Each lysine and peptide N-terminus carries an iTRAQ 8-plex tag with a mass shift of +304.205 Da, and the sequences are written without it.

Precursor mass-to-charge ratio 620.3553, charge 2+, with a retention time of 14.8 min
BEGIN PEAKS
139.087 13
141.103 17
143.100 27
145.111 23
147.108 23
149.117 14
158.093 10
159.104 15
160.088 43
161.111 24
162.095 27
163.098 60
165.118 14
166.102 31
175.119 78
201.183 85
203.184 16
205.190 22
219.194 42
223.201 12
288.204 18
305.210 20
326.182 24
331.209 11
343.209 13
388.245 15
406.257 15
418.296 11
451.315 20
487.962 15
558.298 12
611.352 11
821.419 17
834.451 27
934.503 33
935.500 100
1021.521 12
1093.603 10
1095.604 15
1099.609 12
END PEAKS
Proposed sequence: TYITNPAR
Posterior probability: 99%
Modifications: only the fixed ones; Molecular formula: C48[13C]7H90N15[15N]O16; Monoisotopic mass: 1238.6926 Da; Matched intensity: 21%; From protein: Hephaestin (A0A3Q1GL81); Taxon: Acanthochromis polyacanthus; Residues whose order the peaks leave open: Y2-I3, T4-N5, P6-A7
Peak identities:
BEGIN PEAKS
139.087 13 (?)
141.103 17 (?)
143.100 27 (?)
145.111 23 (?)
147.108 23 (?)
149.117 14 (?)
158.093 10 (y1-NH3)
159.104 15 (?)
160.088 43 (?)
161.111 24 (?)
162.095 27 (?)
163.098 60 (?)
165.118 14 (?)
166.102 31 (?)
175.119 78 (y1)
201.183 85 (?)
203.184 16 (?)
205.190 22 (?)
219.194 42 (?)
223.201 12 (?)
288.204 18 (?)
305.210 20 (tag ion)
326.182 24 (y3-NH3)
331.209 11 (?)
343.209 13 (y3)
388.245 15 (?)
406.257 15 (b1)
418.296 11 (?)
451.315 20 (?)
487.962 15 (?)
558.298 12 (y5)
611.352 11 (precursor-H2O++)
821.419 17 (?)
834.451 27 (y7)
934.503 33 (?)
935.500 100 (?)
1021.521 12 (?)
1093.603 10 (?)
1095.604 15 (?)
1099.609 12 (?)
END PEAKS

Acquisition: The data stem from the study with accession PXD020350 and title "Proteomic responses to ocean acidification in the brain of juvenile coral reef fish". Organism: Acanthochromis polyacanthus. Conditions of this sample: material: whole brain; time: juvenile, 5 weeks old; extract: protein, tryptic peptides, SCX fractionated; mixed channels: control and elevated CO2 (short-term, long-term, inter-generational) for sensitive and tolerant parental phenotypes. Digestion was done with trypsin. Measurements were performed with Q Exactive HF as the instrument.